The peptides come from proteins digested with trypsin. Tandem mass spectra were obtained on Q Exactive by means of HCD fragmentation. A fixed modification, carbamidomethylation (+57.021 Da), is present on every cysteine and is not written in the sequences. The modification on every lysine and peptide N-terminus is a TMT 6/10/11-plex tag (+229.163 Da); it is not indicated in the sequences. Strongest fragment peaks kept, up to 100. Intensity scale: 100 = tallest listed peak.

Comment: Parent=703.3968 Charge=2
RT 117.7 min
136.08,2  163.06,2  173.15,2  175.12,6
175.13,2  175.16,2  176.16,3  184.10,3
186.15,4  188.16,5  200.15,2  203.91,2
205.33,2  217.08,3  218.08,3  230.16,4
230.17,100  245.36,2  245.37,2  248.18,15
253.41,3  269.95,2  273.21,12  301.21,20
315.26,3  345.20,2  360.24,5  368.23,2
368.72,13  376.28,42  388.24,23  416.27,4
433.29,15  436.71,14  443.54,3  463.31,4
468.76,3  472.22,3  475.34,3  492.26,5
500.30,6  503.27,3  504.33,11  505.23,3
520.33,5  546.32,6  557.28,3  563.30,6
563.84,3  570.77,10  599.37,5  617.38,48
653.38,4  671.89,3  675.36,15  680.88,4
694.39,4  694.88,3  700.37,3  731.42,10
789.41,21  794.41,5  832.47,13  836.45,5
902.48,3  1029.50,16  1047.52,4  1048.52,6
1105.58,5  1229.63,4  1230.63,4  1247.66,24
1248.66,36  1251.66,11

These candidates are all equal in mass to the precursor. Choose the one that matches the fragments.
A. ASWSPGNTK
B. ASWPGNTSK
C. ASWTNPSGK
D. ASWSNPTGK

ASWTNPSGK, candidate C. Counting the matched b and y ions gives 5 for A, 6 for B, 11 for C and 6 for D.

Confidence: 0.99
Fragment assignments:
ion	m/z
tag ion	230.17
a1	273.21
b1	301.21
a2	360.24
y1	376.28
b2	388.24
y2-NH3	416.27
y2	433.29
y3	520.33
a3	546.32
y4-H2O	599.37
y4	617.38
b4	675.36
precursor-H2O 2+	694.39
precursor-NH3 2+	694.88
y5	731.42
b5	789.41
y6	832.47
y8	1105.58